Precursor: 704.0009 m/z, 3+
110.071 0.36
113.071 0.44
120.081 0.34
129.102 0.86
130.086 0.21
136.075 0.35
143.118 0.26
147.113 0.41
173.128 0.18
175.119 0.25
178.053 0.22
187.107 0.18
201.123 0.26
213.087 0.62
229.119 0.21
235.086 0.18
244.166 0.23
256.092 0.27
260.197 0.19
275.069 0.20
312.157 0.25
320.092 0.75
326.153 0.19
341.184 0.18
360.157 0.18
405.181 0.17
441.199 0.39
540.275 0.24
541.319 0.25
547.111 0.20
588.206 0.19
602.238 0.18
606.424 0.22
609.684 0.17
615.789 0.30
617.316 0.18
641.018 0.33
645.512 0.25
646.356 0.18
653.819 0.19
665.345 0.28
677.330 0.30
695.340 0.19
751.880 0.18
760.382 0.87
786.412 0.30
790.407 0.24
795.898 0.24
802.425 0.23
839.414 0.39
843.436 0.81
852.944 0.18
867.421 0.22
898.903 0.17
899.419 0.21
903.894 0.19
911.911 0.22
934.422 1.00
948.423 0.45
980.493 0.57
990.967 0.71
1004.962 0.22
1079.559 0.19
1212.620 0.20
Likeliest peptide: [Carbamidomethyl]-M[Oxidation]DISAPDVEVHGPEWNLK (55%) or M[Oxidation]D[Carbamidomethyl]ISAPDVEVHGPEWNLK (20%)
These differ only in where the modification sits.
Marked peaks for the leading candidate:
110.071 0.36 = imm. H
113.071 0.44 = ?
120.081 0.34 = ?
129.102 0.86 = y1-H2O
130.086 0.21 = y1-NH3
136.075 0.35 = ?
143.118 0.26 = ?
147.113 0.41 = y1
173.128 0.18 = ?
175.119 0.25 = ?
178.053 0.22 = ?
187.107 0.18 = ?
201.123 0.26 = ?
213.087 0.62 = ?
229.119 0.21 = ?
235.086 0.18 = ?
244.166 0.23 = ?
256.092 0.27 = b2-CH4SO
260.197 0.19 = y2
275.069 0.20 = ?
312.157 0.25 = internal PDV
320.092 0.75 = b2
326.153 0.19 = ?
341.184 0.18 = ?
360.157 0.18 = ?
405.181 0.17 = a3
441.199 0.39 = internal PDVE
540.275 0.24 = ?
541.319 0.25 = ?
547.111 0.20 = ?
588.206 0.19 = ?
602.238 0.18 = ?
606.424 0.22 = ?
609.684 0.17 = ?
615.789 0.30 = ?
617.316 0.18 = ?
641.018 0.33 = ?
645.512 0.25 = ?
646.356 0.18 = ?
653.819 0.19 = ?
665.345 0.28 = ?
677.330 0.30 = ?
695.340 0.19 = ?
751.880 0.18 = ?
760.382 0.87 = y13++
786.412 0.30 = y6
790.407 0.24 = ?
795.898 0.24 = y14++
802.425 0.23 = ?
839.414 0.39 = y15++
843.436 0.81 = y7
852.944 0.18 = ?
867.421 0.22 = ?
898.903 0.17 = ?
899.419 0.21 = ?
903.894 0.19 = ?
911.911 0.22 = ?
934.422 1.00 = ?
948.423 0.45 = ?
980.493 0.57 = y8
990.967 0.71 = ?
1004.962 0.22 = ?
1079.559 0.19 = y9
1212.620 0.20 = ?

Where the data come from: The sample derives from Mus musculus. Sample conditions: material: keratinocytes; genotype: Cre-inducible TurboID-MAP3K1 transgenic. Proteins were proteolysed with trypsin. Measured on Orbitrap Eclipse (HCD).